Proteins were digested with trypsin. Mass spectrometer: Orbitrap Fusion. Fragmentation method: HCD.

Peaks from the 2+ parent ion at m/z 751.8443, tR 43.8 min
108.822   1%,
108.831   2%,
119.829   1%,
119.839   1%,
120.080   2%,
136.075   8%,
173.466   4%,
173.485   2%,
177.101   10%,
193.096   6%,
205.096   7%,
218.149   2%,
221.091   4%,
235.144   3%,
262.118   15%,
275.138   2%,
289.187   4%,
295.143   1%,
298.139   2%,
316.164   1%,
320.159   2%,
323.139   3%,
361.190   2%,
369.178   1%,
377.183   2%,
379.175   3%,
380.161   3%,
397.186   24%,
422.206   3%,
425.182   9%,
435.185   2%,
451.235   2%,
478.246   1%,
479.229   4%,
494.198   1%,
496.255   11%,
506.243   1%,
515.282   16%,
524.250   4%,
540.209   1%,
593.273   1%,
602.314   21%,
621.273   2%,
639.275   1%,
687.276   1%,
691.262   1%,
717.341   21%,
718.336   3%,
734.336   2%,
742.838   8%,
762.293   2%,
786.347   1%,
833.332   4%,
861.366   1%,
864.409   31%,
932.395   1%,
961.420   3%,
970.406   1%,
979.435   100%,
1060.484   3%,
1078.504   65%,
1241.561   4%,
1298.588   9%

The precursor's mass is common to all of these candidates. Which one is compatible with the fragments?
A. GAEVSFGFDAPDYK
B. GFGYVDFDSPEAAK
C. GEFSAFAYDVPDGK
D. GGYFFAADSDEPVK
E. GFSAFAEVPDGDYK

B
Tally of matched b and y ions: 1 for A, 16 for B, 5 for C, 2 for D and 4 for E.

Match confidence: near certain
What each peak is: 120.080: Imm-F, 136.075: Imm-Y, 177.101: a2, 193.096: GY-CO internal, 205.096: b2, 218.149: y2, 221.091: GY internal, 262.118: b3, 289.187: y3, 298.139: PEA internal, 320.159: GYV internal, 369.178: PEAA internal, 397.186: a4, 425.182: b4, 435.185: GYVD internal, 496.255: a5, 506.243: b5-H2O, 515.282: y5, 524.250: b5, 602.314: y6, 639.275: b6, 717.341: y7, 742.838: precursor-H2O^2, 786.347: b7, 864.409: y8, 961.420: y9-H2O, 979.435: y9, 1060.484: y10-H2O, 1078.504: y10, 1241.561: y11, 1298.588: y12